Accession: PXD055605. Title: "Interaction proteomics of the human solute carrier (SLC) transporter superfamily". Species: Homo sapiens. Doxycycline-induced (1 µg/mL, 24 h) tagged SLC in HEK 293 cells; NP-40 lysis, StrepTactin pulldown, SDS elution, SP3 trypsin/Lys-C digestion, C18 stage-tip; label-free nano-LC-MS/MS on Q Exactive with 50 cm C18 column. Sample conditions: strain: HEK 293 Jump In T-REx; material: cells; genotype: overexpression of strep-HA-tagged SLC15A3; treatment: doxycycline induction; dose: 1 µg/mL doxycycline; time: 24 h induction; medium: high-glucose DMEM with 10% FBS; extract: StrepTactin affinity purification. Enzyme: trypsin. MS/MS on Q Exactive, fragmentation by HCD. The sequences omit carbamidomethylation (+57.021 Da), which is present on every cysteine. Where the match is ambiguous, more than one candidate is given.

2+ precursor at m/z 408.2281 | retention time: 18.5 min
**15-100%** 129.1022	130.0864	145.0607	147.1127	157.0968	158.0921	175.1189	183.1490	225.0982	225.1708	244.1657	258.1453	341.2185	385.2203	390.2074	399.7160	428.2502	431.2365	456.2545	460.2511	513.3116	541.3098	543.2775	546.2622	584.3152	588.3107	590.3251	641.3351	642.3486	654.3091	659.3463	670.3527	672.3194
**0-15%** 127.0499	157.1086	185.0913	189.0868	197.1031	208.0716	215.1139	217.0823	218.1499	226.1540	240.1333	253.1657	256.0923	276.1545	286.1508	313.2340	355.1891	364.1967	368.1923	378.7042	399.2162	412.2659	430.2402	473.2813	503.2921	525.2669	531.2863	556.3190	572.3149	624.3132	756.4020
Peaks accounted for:
175.1189,y1 +R
431.2365,y4 +AQG
546.2622,y5 +D
659.3463,y6 +L
385.2203,b3 +RLD
456.2545,b4 +A
584.3152,b5 +Q
641.3351,b6 +G
157.1086,y1-H2O
158.0921,y1-NH3
215.1139,y2-NH3
253.1657,b2-NH3
368.1923,b3-NH3
624.3132,b6-NH3
556.3190,a5
399.7160,prec-NH3²⁺
Possible identities:
1. RLDAQGR (prob. 99%)
Formula: C32H58N14O11
Calculated monoisotopic mass: 814.4409 Da
Error: +0.9 ppm
Cleavages seen: 6 of 6
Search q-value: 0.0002
From protein: Transmembrane protein 184B (TMEM184B, Q9Y519)
Location: 323-329
Measured neutral mass: 814.442 Da
Residues the ladder does not order: none